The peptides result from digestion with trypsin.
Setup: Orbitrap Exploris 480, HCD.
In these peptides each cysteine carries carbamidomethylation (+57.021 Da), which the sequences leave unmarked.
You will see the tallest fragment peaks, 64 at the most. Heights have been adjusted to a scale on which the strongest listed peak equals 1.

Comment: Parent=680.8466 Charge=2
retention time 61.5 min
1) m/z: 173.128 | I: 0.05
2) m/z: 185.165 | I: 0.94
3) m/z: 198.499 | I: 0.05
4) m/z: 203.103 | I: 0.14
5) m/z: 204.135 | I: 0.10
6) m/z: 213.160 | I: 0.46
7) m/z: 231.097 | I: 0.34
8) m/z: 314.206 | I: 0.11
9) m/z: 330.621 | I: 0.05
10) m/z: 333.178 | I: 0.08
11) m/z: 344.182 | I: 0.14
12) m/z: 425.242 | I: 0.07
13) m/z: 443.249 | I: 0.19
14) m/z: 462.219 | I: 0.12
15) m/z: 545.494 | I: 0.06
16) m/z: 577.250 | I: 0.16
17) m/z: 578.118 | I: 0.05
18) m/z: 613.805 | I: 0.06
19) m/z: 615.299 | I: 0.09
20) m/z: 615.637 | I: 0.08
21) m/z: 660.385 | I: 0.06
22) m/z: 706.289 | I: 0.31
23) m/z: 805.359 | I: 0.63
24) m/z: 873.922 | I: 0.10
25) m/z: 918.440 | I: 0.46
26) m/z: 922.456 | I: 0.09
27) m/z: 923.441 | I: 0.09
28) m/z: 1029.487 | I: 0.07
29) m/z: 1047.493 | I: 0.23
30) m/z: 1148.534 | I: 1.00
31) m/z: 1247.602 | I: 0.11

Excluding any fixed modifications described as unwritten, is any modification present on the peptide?
None to report.

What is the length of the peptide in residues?
12 residues.

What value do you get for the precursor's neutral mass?
In daltons, 1359.679, from (m/z − 1.00728) × 2.

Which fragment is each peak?
m/z 204.135: y2
m/z 333.178: y3
m/z 462.219: y4
m/z 577.250: y5
m/z 706.289: y6
m/z 805.359: y7
m/z 918.440: y8
m/z 1047.493: y9
m/z 1148.534: y10
m/z 1247.602: y11
m/z 213.160: b2
m/z 314.206: b3
m/z 443.249: b4
m/z 615.299: y11-H2O²⁺
m/z 425.242: b4-H2O
m/z 185.165: a2
m/z 203.103: int(TE-CO)
m/z 231.097: int(TE)
m/z 344.182: int(TEI)

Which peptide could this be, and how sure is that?
IVTEIVEDEEGK (0.99)

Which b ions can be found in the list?
b2, b3 and b4.

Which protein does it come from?
Eukaryotic translation initiation factor 3 subunit G (RvY_15000-1, A0A1D1W0E6, Ramazzottius varieornatus), residues 33 to 44.

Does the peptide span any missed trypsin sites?
None were missed.

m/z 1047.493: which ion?
m/z 1047.493 is due to y9, that is, the last 9 residues (EIVEDEEGK), charge 1+.